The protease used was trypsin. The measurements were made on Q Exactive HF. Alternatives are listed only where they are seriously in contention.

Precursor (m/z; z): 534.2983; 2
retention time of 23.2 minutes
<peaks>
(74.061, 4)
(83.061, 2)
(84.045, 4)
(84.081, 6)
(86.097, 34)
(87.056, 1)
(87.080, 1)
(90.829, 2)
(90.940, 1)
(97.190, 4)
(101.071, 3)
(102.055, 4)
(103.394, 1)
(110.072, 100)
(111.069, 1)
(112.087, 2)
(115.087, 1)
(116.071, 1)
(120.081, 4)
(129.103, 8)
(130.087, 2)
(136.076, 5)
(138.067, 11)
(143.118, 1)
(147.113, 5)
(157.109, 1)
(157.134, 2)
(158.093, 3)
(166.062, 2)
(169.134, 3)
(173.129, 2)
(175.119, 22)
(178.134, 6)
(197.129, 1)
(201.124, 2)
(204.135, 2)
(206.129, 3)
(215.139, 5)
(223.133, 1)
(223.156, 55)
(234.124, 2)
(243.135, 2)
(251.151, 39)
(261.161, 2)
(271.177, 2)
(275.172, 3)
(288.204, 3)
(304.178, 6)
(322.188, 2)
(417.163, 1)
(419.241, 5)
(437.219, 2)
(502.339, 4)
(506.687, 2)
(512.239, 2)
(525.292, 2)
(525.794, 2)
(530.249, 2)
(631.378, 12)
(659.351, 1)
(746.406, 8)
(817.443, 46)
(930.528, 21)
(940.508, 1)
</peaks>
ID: HLADETLLR
ID confidence: 99%
Modifications: none | Calculated monoisotopic mass: 1066.5771 Da | Mass error: +4.6 ppm | Share of listed intensity explained: 78% | Cleavages seen: 7 of 8 | Observed mass: 1066.582 Da | Residues whose order the peaks leave open: T6-L7
Annotated peaks:
ion	m/z
Imm-T	74.061
Imm-E-H2O	84.045
Imm-L/I	86.097
Imm-E	102.055
Imm-H	110.072
Imm-R-NH3	112.087
y1-H2O	157.109
y1-NH3	158.093
y1	175.119
internal-TL-H2O	197.129
internal-TL	215.139
a2	223.156
b2	251.151
y2-NH3	271.177
y2	288.204
b3-H2O	304.178
b3	322.188
internal-ADET	417.163
b4	437.219
y4	502.339
precursor-H2O^2	525.292
precursor-H2O^2 M+1	525.794
y5	631.378
y6	746.406
y7	817.443
y8	930.528